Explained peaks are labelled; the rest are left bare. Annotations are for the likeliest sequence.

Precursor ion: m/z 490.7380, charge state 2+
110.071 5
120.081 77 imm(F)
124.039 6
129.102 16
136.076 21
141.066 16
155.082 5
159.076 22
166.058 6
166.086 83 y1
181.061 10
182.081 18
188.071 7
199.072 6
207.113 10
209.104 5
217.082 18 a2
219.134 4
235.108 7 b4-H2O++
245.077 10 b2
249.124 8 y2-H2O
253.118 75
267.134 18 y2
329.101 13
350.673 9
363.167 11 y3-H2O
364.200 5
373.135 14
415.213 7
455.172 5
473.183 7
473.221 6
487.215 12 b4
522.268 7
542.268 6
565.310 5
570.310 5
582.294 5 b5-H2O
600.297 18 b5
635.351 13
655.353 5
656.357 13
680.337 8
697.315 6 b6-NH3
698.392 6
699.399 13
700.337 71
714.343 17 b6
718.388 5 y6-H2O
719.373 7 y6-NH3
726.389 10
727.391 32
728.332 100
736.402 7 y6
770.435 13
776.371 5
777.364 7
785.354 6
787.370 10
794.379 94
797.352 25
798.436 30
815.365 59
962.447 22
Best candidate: DEKNINTF (confident)
Modified residues: none
Share of listed intensity explained: 26%
Cleavages seen: 5 of 7
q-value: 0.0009
Protein: Proliferation marker protein Ki-67 (MKI67, P46013)
Position in protein: 2396-2403
Taxon: Homo sapiens
Further peaks fit a co-eluting peptide: GENDRGVSF/2 at m/z 490.73, with y2 253.118, y5 565.310, y6 680.337, b7 728.332, y7 794.379, b8 815.365

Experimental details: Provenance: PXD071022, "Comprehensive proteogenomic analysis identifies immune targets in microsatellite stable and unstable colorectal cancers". The sample originates from Homo sapiens. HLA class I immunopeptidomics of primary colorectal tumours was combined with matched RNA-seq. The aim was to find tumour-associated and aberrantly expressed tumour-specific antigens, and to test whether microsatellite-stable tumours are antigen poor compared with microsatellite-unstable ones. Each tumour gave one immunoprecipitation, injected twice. Recorded for this sample: material: primary tumor tissue (large intestine); clinical group: colorectal adenocarcinoma; extract: HLA class I peptides (W6/32 immunoprecipitation). Enzyme: none (no digestion step). Instrument = Orbitrap Ascend.